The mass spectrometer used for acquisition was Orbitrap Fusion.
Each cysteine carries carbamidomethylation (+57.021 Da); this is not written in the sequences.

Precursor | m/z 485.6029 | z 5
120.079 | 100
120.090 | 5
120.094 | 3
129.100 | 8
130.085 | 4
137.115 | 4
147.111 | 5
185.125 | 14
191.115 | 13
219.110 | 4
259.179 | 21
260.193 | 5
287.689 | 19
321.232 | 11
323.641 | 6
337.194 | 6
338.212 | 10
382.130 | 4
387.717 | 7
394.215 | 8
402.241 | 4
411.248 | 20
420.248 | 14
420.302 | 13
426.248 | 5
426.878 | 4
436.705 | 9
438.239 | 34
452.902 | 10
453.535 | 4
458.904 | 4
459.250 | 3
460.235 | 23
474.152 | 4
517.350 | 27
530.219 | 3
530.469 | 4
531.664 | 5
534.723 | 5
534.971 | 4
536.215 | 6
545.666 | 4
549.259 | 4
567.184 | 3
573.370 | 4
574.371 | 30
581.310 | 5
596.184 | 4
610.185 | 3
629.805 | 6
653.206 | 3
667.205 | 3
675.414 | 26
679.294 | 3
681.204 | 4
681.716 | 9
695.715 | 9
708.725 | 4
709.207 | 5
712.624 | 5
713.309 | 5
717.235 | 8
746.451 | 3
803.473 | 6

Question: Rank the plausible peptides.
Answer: FAS[+79.9663]DDEHDEHDENGATGPVK[+8.0142]R[+10.0083] - secure

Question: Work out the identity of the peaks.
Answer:
120.079 → immonium F
574.371 → y(5)
517.350 → y(4)
675.414 → y(6)
259.179 → y(4)++
287.689 → y(5)++
185.125 → y(1)
420.302 → y(3)
191.115 → a(2)
321.232 → y(2)
338.212 → y(6)++
803.473 → y(8)
402.241 → y(8)++
219.110 → b(2)
382.130 → int DEH
746.451 → y(7)

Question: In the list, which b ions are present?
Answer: b2.

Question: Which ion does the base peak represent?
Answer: The signal at m/z 120.079 is annotated immonium F: the immonium ion of phenylalanine.